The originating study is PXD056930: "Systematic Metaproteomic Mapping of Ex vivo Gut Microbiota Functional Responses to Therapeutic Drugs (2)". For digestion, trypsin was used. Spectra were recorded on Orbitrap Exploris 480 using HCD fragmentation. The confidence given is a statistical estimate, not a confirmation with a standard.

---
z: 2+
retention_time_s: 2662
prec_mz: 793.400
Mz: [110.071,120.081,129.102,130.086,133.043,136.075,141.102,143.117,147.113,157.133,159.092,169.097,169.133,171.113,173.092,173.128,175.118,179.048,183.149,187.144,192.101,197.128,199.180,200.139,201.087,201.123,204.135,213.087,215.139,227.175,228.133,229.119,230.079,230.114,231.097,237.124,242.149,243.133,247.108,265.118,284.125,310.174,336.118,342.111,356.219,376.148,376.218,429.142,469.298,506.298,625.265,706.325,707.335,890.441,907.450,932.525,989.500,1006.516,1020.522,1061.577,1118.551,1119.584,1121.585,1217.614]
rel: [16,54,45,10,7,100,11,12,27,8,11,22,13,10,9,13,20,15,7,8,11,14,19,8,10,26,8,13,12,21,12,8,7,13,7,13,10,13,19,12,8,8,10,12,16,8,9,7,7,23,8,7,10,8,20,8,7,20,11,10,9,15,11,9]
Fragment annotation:
y1	147.113
y2	204.135
y4	376.218
y7	707.335
y9	907.450
y10	1020.522
y11	1121.585
b2	265.118
y1-H2O	129.102
y1-NH3	130.086
y9-NH3	890.441
b2-H2O	247.108
b3-H2O	376.148
a2	237.124
int. TAG	230.114
imm(Y)	136.075
Matches: {"YTEATLLSAMETAGK": "probable, 90%"}
Backbone bonds with an ion: 8 of 14
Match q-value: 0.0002